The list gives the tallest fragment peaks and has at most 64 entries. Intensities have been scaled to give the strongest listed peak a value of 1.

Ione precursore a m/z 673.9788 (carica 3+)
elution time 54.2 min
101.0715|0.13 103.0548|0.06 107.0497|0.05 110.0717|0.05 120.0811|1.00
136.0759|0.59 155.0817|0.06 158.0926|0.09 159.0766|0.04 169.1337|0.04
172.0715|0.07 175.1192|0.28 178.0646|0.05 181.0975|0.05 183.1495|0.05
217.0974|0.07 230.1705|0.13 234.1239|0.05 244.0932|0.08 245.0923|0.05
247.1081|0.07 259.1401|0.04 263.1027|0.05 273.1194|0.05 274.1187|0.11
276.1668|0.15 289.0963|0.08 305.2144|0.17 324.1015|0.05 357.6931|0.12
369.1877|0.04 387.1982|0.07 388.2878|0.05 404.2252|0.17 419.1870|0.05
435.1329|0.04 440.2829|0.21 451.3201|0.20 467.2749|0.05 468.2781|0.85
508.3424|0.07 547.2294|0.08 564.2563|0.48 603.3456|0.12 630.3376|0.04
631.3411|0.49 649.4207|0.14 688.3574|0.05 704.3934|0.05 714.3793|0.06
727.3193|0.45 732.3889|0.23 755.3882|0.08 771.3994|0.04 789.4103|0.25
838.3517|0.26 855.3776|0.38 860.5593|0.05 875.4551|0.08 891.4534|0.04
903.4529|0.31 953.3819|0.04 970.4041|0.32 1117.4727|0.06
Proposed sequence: [TMTpro]-YYTGNFDQYC[Carbamidomethyl]QTR
How sure: almost certain, 99%
Other contenders: none close
Mods: a TMTpro tag on the N-terminus and carbamidomethylation on C10 | Elemental formula: C83[13C]7H127N21[15N]2O28S | Backbone bonds with an ion: 12 of 12 | Protein's organism: Arabidopsis thaliana | Measured neutral mass: 2018.915 Da | Stretches of unproven order: none
What each peak is: 120.0811 (imm F) | 468.2781 (b1) | 136.0759 (imm Y) | 631.3411 (b2) | 564.2563 (y4) | 727.3193 (y5) | 855.3776 (y6) | 970.4041 (y7) | 903.4529 (b5) | 175.1192 (y1) | 838.3517 (y6-NH3) | 789.4103 (b4) | 732.3889 (b3) | 440.2829 (a1) | 305.2144 (whole tag) | 404.2252 (y3) | 276.1668 (y2) | 101.0715 (imm Q) | 603.3456 (a2) | 274.1187 (y4-NH3^2+) | 158.0926 (y1-NH3) | 289.0963 (C[Carbamidomethyl]Q internal) | 244.0932 (DQ internal) | 547.2294 (y4-NH3) | 875.4551 (a5) | 172.0715 (GN internal) | 387.1982 (y3-NH3) | 1117.4727 (y8) | 714.3793 (b3-H2O) | 263.1027 (FD internal) | 704.3934 (a3) | 419.1870 (y6-H2O^2+) | 324.1015 (YC[Carbamidomethyl] internal) | 273.1194 (TGN internal) | 259.1401 (y2-NH3) | 953.3819 (y7-NH3) | 159.0766 (TG internal) | 771.3994 (b4-H2O)

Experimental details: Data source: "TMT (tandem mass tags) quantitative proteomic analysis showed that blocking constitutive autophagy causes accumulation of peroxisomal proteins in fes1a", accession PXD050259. This sample is of Arabidopsis thaliana origin. Experimental condition: material: seedlings; medium: MS solid medium. Protease: trypsin. Instrument used: Q Exactive HF. Fragmentation used: HCD.